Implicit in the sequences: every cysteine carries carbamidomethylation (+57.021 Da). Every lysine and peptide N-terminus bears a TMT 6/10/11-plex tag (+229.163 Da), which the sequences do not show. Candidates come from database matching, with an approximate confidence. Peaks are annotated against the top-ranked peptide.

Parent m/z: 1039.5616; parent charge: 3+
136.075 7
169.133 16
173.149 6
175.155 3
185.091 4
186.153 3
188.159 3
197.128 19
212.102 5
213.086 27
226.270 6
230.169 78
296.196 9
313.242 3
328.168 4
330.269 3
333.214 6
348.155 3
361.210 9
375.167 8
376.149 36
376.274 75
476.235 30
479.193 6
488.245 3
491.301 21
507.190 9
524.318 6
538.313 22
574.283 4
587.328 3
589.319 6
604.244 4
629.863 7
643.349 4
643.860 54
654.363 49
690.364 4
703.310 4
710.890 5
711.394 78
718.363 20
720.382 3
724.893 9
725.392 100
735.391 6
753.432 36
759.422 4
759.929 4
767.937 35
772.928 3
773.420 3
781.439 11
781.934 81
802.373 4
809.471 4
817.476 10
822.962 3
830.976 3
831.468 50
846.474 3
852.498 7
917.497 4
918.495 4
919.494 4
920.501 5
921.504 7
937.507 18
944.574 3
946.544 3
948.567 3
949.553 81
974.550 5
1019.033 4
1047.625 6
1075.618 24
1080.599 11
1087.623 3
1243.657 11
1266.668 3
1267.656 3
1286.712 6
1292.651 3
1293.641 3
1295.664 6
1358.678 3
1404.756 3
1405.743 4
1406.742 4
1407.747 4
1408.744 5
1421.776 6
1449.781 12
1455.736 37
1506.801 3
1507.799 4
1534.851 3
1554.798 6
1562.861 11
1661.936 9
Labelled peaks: 376.274 is y1; 491.301 is y2; 654.363 is y3; 753.432 is y4; 852.498 is y5; 949.553 is y6; 1080.599 is y7; 1243.657 is y8; 1358.678 is y9; 1455.736 is y10; 1554.798 is y11; 919.494 is y19^3+; 361.210 is b1; 476.235 is b2; 589.319 is b3; 718.363 is b4; 1075.618 is b5; 538.313 is b5^2+; 1286.712 is b7; 643.860 is b7^2+; 1449.781 is b8; 725.392 is b8^2+; 1562.861 is b9; 781.934 is b9^2+; 1661.936 is b10; 831.468 is b10^2+; 937.507 is b12^2+; 1019.033 is b13^2+; 772.928 is b9-H2O^2+; 773.420 is b9-NH3^2+; 822.962 is b10-NH3^2+; 333.214 is a1; 690.364 is a4; 1047.625 is a5; 1421.776 is a8; 169.133 is internal VP-CO; 185.091 is internal PD-CO; 197.128 is internal VP; 212.102 is internal PN; 213.086 is internal PD; 296.196 is internal PVV; 328.168 is internal MPV; 375.167 is internal PNY; 376.149 is internal PDY; 488.245 is internal PNYI; 507.190 is internal PDYM; 574.283 is internal PVVYD; 604.244 is internal PDYMP; 703.310 is internal PDYMPV; 136.075 is imm(Y); 230.169 is intact tag
Match: MDLEKPNYIVPDYMPVVYDK
Conf.: 99%
Mods: only the fixed ones
Elemental formula: C136[13C]12H229N26[15N]3O39S2
Bonds covered: 18 of 19
Species: Homo sapiens
Observed mass: 3115.663 Da
Stretches of unproven order: P6-N7

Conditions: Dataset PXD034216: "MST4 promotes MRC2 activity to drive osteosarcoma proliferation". The sample derives from Homo sapiens. The sample: strain: SaOS-2; material: osteosarcoma cells; tmt mix: MST4 overexpression and empty vector control, three replicates each. Proteolytic enzyme: trypsin. The instrument in this experiment was Orbitrap Fusion; ions were fragmented by HCD.